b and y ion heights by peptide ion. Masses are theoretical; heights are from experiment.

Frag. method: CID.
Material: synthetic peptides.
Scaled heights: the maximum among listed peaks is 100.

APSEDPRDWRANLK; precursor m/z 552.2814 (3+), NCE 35
169.097	1	b2
187.624	1	y3²⁺
223.142	1	y4²⁺
256.129	1	b3
260.197	1	y2
301.193	1	y5²⁺
374.240	1	y3
377.180	1	b7²⁺
385.172	1	b4
394.232	35	y6²⁺
434.693	1	b8²⁺
445.277	1	y4
451.746	1	y7²⁺
500.199	24	b5
578.323	100	y9²⁺
597.251	1	b6
601.378	1	y5
605.784	1	b10²⁺
635.836	1	y10²⁺
641.302	1	b11²⁺
698.324	1	b12²⁺
700.357	3	y11²⁺
743.873	11	y12²⁺
753.353	1	b7
754.866	2	b13²⁺
787.457	1	y6
792.400	2	y13²⁺
868.380	11	b8
902.484	1	y7
1054.459	1	b9
1058.585	1	y8
1155.638	1	y9
1270.665	1	y10
1399.708	1	y11

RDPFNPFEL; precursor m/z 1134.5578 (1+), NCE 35
369.188	1	b3
408.213	1	y3
505.266	17	y4
516.257	8	b4
619.309	6	y5
630.299	38	b5
727.352	2	b6
766.377	1	y6
863.430	47	y7
874.421	15	b7
978.457	3	y8
1003.463	100	b8

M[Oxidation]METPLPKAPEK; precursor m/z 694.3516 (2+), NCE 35
276.155	3	y2
279.083	21	b2
335.200	1	y6²⁺
373.208	34	y3
408.126	23	b3
440.269	3	y8²⁺
444.245	12	y4
472.733	1	b8²⁺
508.251	1	b9²⁺
509.173	29	b4
555.314	5	y10²⁺
572.340	5	y5
606.226	6	b5
621.299	6	b11²⁺
669.393	54	y6
719.310	12	b6
782.477	2	y7
816.363	2	b7
879.530	100	y8
944.458	7	b8
980.578	50	y9
1015.495	32	b9
1109.620	14	y10
1112.548	1	b10
1240.661	4	y11
1241.590	12	b11

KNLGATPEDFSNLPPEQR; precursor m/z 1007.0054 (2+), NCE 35
303.178	5	y2
356.229	4	b3
413.251	2	b4
432.220	1	y3
484.288	7	b5
529.273	6	y4
544.280	1	y9²⁺
585.336	8	b6
626.326	100	y5
666.315	1	y11²⁺
682.388	6	b7
694.346	2	b13²⁺
739.410	11	y6
765.365	1	y13²⁺
791.399	2	b15²⁺
811.431	6	b8
829.394	7	y15²⁺
853.453	4	y7
919.950	1	b17²⁺
926.458	23	b9
940.485	12	y8
942.958	18	y17²⁺
1073.526	3	b10
1087.553	41	y9
1160.558	4	b11
1202.580	4	y10
1274.601	18	b12
1331.623	4	y11
1387.685	47	b13
1428.675	68	y12
1484.738	5	b14
1529.723	15	y13
1600.760	2	y14
1657.782	7	y15
1710.833	5	b16
1770.866	4	y16
1838.892	3	b17

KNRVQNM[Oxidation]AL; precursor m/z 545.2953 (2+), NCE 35
203.139	2	y2
243.145	1	b2
350.174	6	y3
370.712	4	b6²⁺
399.246	10	b3
424.226	2	y7²⁺
444.229	32	b7²⁺
464.217	13	y4
479.748	100	b8²⁺
481.248	6	y8²⁺
498.315	17	b4
592.276	4	y5
626.373	34	b5
691.344	4	y6
740.416	12	b6
847.445	6	y7
887.452	3	b7
958.489	1	b8
961.488	28	y8

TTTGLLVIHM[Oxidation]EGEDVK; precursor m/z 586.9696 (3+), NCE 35
181.108	1	y3²⁺
203.103	6	b2
246.181	7	y2
274.140	1	y5²⁺
304.150	1	b3
361.172	1	b4
361.208	1	y3
412.179	1	y7²⁺
474.256	3	b5
480.708	5	y8²⁺
490.251	1	y4
537.250	7	y9²⁺
542.297	2	b10²⁺
547.272	2	y5
586.784	1	y10²⁺
635.329	1	b12²⁺
643.326	13	y11²⁺
676.315	1	y6
686.408	2	b7
699.850	6	b13²⁺
699.869	6	y12²⁺
728.379	21	y13²⁺
757.364	26	b14²⁺
778.903	100	y14²⁺
799.492	1	b8
806.898	19	b15²⁺
823.350	3	y7
829.427	1	y15²⁺
936.551	1	b9
960.409	1	y8
1073.493	1	y9
1083.587	1	b10
1172.562	1	y10

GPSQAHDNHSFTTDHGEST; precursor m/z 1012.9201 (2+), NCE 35
336.140	2	y3
370.172	2	b4
393.162	1	y4
441.209	2	b5
530.221	55	y5
541.225	4	y10²⁺
578.268	10	b6
645.247	8	y6
693.295	38	b7
724.290	3	y13²⁺
746.295	15	y7
792.819	5	y14²⁺
807.338	16	b8
816.843	49	b15²⁺
828.338	10	y15²⁺
845.354	30	b16²⁺
847.343	30	y8
892.367	27	y16²⁺
909.875	100	b17²⁺
935.883	48	y17²⁺
944.397	90	b9
994.411	40	y9
1031.429	12	b10
1081.443	31	y10
1178.497	11	b11
1218.502	7	y11
1279.545	8	b12
1332.545	42	y12
1380.593	12	b13
1447.572	20	y13
1495.620	44	b14
1584.631	12	y14
1655.668	3	y15
1689.700	1	b16
1783.727	1	y16
1818.743	1	b17

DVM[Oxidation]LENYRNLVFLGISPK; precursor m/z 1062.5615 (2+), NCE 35
331.198	21	y3
362.138	3	b3
444.282	4	y4
475.222	2	b4
487.308	2	y9²⁺
501.303	36	y5
544.329	2	y10²⁺
576.261	3	b9²⁺
604.265	4	b5
614.387	25	y6
622.380	4	y11²⁺
632.803	16	b10²⁺
682.337	9	b11²⁺
718.308	3	b6
755.872	5	b12²⁺
760.933	22	y13²⁺
761.456	60	y7
812.414	4	b13²⁺
825.454	4	y14²⁺
840.924	11	b14²⁺
860.524	17	y8
881.996	15	y15²⁺
897.466	15	b15²⁺
940.982	6	b16²⁺
955.514	9	y16²⁺
973.608	84	y9
989.509	7	b17²⁺
1005.048	100	y17²⁺
1037.472	8	b8
1087.651	11	y10
1151.515	8	b9
1243.752	8	y11
1264.599	16	b10
1363.667	60	b11
1406.815	8	y12
1510.736	30	b12
1520.858	9	y13
1623.820	38	b13
1649.901	6	y14
1680.841	14	b14
1762.985	2	y15
1793.925	45	b15
1880.958	54	b16
1978.010	1	b17

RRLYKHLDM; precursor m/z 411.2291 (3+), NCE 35
150.058	12	y1
157.108	2	b2²⁺
213.650	1	b3²⁺
258.118	1	y4²⁺
265.085	22	y2
295.182	1	b4²⁺
313.210	2	b2
359.230	31	b5²⁺
378.169	4	y3
426.294	1	b3
427.759	13	b6²⁺
484.301	100	b7²⁺
515.228	7	y4
538.289	1	y8²⁺
541.815	72	b8²⁺
589.357	3	b4
643.323	1	y5
717.452	2	b5
806.387	1	y6
854.511	1	b6
919.471	1	y7

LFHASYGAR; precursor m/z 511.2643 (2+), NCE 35
175.119	1	y1
235.132	1	b4²⁺
246.156	1	y2
261.160	1	b2
277.140	1	y5²⁺
303.178	2	y3
360.179	1	b6²⁺
381.188	100	y7²⁺
388.690	1	b7²⁺
398.219	17	b3
424.208	1	b8²⁺
454.722	9	y8²⁺
466.241	4	y4
469.256	6	b4
553.273	19	y5
556.288	2	b5
624.310	31	y6
719.351	1	b6
761.369	14	y7
776.373	1	b7
847.410	1	b8
908.437	1	y8

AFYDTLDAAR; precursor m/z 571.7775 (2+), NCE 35
175.119	6	y1
219.113	23	b2
246.156	8	y2
273.156	1	y5²⁺
317.193	8	y3
381.193	2	y7²⁺
382.176	10	b3
432.220	37	y4
462.725	28	y8²⁺
497.203	18	b4
536.259	10	y9²⁺
545.304	24	y5
598.251	15	b5
646.352	27	y6
711.335	20	b6
761.379	41	y7
826.362	10	b7
897.399	10	b8
924.442	100	y8
968.436	11	b9

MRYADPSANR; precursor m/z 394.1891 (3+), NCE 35
144.578	1	b2²⁺
145.085	1	y2²⁺
175.119	3	y1
224.119	1	y4²⁺
226.110	1	b3²⁺
261.628	3	b4²⁺
272.646	100	y5²⁺
288.149	2	b2
289.162	7	y2
319.142	69	b5²⁺
330.159	8	y6²⁺
360.199	23	y3
367.668	15	b6²⁺
411.184	18	b7²⁺
447.209	21	y8²⁺
447.231	21	y4
451.212	4	b3
503.724	3	b9²⁺
522.249	7	b4
525.260	7	y9²⁺
544.284	22	y5
637.276	60	b5
659.311	1	y6
730.348	1	y7
734.329	1	b6
821.361	1	b7
892.398	1	b8

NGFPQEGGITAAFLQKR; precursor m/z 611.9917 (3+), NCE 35
172.072	1	b2
175.119	1	y1
216.140	1	y3²⁺
303.214	1	y2
319.140	17	b3
416.193	1	b4
417.253	1	y7²⁺
431.272	1	y3
467.777	1	y8²⁺
544.251	1	b5
544.357	1	y4
552.830	1	y10²⁺
581.341	1	y11²⁺
645.862	1	y12²⁺
673.294	1	b6
691.425	1	y5
709.891	1	y13²⁺
730.315	1	b7
758.418	100	y14²⁺
762.462	1	y6
787.337	1	b8
831.952	3	y15²⁺
860.462	1	y16²⁺
934.547	1	y8
1001.469	1	b10
1047.631	1	y9
1290.611	1	b13
1290.716	1	y12
1531.754	1	b15

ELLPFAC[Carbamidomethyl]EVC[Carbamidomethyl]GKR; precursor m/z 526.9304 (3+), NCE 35
152.111	1	y2²⁺
175.119	3	y1
180.621	1	y3²⁺
243.134	16	b2
260.637	3	y4²⁺
303.214	2	y2
310.171	53	y5²⁺
356.218	14	b3
360.235	1	y3
374.692	17	y6²⁺
453.271	4	b4
454.707	39	y7²⁺
490.226	85	y8²⁺
520.266	5	y4
563.760	77	y9²⁺
600.339	2	b5
619.334	1	y5
668.829	100	y11²⁺
671.376	1	b6
725.371	4	y12²⁺
748.377	3	y6
831.407	1	b7
908.408	1	y7
960.450	1	b8